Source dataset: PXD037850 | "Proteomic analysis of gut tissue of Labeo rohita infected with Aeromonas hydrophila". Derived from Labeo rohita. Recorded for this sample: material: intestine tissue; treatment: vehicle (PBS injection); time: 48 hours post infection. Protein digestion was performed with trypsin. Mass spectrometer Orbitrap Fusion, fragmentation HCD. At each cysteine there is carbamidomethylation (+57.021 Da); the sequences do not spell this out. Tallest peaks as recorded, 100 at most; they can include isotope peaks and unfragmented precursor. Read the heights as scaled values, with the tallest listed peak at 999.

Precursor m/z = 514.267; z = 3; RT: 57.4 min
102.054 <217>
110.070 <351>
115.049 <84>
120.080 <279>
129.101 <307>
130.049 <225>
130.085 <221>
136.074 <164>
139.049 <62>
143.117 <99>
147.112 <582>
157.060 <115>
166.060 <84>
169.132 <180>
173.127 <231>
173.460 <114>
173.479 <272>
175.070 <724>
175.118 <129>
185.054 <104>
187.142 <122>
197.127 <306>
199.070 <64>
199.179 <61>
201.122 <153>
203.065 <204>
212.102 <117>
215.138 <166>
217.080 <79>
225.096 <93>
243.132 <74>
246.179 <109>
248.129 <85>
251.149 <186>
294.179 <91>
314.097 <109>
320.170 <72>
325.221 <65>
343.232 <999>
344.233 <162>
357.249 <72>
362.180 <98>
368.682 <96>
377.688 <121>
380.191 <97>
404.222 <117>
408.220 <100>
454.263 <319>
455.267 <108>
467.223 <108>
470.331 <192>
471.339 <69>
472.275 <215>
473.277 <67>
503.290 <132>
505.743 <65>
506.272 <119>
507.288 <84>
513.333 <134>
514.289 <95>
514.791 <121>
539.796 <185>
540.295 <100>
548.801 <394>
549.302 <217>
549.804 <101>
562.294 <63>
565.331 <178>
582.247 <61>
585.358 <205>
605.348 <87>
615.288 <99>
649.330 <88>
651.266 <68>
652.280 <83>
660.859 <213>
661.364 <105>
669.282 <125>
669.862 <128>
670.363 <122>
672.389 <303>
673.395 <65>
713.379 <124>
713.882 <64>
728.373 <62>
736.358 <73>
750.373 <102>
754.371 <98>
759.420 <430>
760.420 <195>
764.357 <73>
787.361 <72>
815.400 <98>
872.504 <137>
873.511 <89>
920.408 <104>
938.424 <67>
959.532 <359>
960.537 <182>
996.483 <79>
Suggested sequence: DSEIHSLSSLEPVK (0.99)
Matched intensity: 69%; Bonds covered: 13 of 13; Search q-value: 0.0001
Peak assignments:
102.054	immonium E
110.070	immonium H
129.101	y(1)-18
130.085	y(1)-17
147.112	y(1)
169.132	internal PV-28
173.127	internal SL-28
175.070	a(2)
185.054	b(2)-18
197.127	internal PV
199.070	internal SE-18
201.122	internal SL
203.065	b(2)
215.138	internal EI-28
217.080	internal SE
225.096	internal HS
243.132	internal EI
246.179	y(2)
251.149	internal IH
314.097	b(3)-18
325.221	y(3)-18
343.232	y(3)
344.233	y(3) iso1
362.180	internal EIH-18
380.191	internal EIH
454.263	y(4)-18
455.267	y(4)-18 iso1
467.223	internal SEIH
472.275	y(4)
473.277	y(4) iso1
539.796	y(10)-18^2
540.295	y(10)-18^2 iso1
548.801	y(10)^2
549.302	y(10)^2 iso1
549.804	y(10)^2 iso2
582.247	b(5)
585.358	y(5)
605.348	y(11)^2
651.266	b(6)-18
660.859	y(12)-18^2
661.364	y(12)-18^2 iso1
669.282	b(6)
669.862	y(12)^2
670.363	y(12)^2 iso1
672.389	y(6)
673.395	y(6) iso1
713.379	y(13)^2
713.882	y(13)^2 iso1
759.420	y(7)
760.420	y(7) iso1
764.357	b(7)-18
872.504	y(8)
873.511	y(8) iso1
938.424	b(9)-18
959.532	y(9)
960.537	y(9) iso1